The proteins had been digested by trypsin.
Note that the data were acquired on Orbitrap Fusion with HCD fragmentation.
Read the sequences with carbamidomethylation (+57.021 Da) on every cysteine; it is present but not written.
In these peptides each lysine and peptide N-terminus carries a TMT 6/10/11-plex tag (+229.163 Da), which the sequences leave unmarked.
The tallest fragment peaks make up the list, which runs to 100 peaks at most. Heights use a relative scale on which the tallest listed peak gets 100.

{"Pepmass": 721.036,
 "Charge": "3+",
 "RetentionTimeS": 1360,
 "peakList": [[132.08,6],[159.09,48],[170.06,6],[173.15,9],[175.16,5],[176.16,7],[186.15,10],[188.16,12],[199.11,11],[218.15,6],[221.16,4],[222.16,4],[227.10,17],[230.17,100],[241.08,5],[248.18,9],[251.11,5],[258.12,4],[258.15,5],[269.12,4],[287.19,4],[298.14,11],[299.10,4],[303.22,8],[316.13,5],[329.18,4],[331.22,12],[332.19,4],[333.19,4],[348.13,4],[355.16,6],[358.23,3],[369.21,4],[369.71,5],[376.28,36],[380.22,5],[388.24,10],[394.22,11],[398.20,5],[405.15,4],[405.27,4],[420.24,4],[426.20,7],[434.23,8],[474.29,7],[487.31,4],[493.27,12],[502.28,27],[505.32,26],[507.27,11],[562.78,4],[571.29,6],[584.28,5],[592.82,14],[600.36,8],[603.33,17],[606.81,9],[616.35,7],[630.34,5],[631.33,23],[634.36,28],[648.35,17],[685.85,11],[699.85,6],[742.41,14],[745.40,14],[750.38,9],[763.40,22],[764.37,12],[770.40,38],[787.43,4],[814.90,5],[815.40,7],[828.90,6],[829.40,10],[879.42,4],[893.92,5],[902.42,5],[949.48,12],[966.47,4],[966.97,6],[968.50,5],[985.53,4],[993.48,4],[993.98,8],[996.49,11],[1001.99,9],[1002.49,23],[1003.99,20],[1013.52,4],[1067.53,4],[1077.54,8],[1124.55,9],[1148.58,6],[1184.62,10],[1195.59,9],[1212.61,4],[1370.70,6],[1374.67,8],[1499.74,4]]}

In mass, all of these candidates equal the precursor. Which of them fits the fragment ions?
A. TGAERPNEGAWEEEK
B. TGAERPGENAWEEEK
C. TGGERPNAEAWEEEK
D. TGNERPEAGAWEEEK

Choice D, TGNERPEAGAWEEEK. b and y ions that find a matching peak: 14 for A, 13 for B, 13 for C and 22 for D.

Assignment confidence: almost certain
Explained peaks: immonium W = 159.09 | PE-CO internal = 199.11 | PE internal = 227.10 | whole tag = 230.17 | AW internal = 258.12 | PEA internal = 298.14 | a1+ = 303.22 | WE internal = 316.13 | b1+ = 331.22 | PEAG internal = 355.16 | y1+ = 376.28 | b2+ = 388.24 | b5++ = 394.22 | PEAGA internal = 426.20 | b6-NH3++ = 434.23 | a3+ = 474.29 | y2-H2O+ = 487.31 | b3+ = 502.28 | y2+ = 505.32 | b7++ = 507.27 | b9-NH3++ = 562.78 | b9++ = 571.29 | a4+ = 603.33 | b10++ = 606.81 | y3-H2O+ = 616.35 | b4+ = 631.33 | y3+ = 634.36 | b11++ = 699.85 | y4-H2O+ = 745.40 | y4+ = 763.40 | b12++ = 764.37 | b5-NH3+ = 770.40 | b5+ = 787.43 | b13++ = 828.90 | b13++ M+1 = 829.40 | y5+ = 949.48 | a7+ = 985.53 | b7-NH3+ = 996.49 | b7+ = 1013.52 | b8-NH3+ = 1067.53 | y7+ = 1077.54 | b9-NH3+ = 1124.55 | y8+ = 1148.58 | a10+ = 1184.62 | b10-NH3+ = 1195.59 | b10+ = 1212.61 | y10+ = 1374.67